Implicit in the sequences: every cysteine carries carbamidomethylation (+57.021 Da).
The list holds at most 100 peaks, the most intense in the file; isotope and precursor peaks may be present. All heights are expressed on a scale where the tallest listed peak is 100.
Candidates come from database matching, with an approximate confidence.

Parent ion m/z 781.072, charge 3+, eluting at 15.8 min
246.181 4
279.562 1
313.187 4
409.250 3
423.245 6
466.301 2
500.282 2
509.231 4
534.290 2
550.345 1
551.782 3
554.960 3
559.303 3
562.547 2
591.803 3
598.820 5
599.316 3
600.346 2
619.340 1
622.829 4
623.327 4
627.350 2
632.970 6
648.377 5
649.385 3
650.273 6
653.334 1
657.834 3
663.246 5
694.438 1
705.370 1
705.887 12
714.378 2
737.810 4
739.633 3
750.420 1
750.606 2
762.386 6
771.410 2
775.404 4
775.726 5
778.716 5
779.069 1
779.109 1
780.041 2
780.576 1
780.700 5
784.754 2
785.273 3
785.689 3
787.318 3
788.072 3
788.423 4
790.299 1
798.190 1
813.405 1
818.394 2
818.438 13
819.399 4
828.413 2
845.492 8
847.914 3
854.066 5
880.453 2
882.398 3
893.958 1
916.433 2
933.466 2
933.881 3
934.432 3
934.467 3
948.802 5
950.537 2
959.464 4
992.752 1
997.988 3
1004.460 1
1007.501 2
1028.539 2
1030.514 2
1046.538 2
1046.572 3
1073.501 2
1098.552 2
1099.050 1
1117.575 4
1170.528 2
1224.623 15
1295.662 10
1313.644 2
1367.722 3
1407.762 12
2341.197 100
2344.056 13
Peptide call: none found
Precursor neutral mass: 2340.194 Da

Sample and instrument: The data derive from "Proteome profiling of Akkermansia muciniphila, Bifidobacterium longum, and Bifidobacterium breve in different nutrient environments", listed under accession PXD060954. The sample derives from Akkermansia muciniphila ATCC BAA-835. Sample conditions: strain: ATCC BAA-835; treatment: monoculture; medium: BHI base medium; material: cell pellet; time: 24 h. Protein cleavage by trypsin. Spectra were acquired on timsTOF Pro.